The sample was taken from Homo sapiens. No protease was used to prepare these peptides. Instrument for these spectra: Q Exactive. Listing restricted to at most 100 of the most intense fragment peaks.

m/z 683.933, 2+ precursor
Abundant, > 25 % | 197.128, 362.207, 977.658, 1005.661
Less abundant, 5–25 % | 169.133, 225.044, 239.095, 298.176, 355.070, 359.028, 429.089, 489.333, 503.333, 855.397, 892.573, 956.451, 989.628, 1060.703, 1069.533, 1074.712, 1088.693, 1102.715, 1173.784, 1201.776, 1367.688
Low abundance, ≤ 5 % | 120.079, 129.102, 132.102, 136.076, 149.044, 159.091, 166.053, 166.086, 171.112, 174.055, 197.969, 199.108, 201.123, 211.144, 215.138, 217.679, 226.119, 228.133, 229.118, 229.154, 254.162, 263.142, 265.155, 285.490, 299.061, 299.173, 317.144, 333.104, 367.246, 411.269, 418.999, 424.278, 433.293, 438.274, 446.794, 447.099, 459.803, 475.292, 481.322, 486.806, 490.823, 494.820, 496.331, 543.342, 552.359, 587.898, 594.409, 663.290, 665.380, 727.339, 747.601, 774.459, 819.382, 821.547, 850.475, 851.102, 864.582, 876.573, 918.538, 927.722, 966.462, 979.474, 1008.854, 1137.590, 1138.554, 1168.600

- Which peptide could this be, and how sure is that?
  RPIKVNLALPVF (firm, 99%)

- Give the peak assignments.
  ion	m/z
b9	1005.661
a9	977.658
y3	362.207
b10	1102.715
b8	892.573
a10	1074.712
a11	1173.784
b9^2	503.333
b11	1201.776
immonium F	120.079
b8^2	446.794
y4	475.292
y2	265.155
b3	367.246
b9-NH3^2	494.820
a8	864.582
b7	821.547
b2	254.162
b7^2	411.269
b10-NH3^2	543.342
b5	594.409
b8-NH3^2	438.274
y1	166.086
int(NLA)	299.173

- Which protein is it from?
  Large neutral amino acids transporter small subunit 1 (SLC7A5, Q01650), residues 427 to 438.

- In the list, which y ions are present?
  y1, y2, y3 and y4.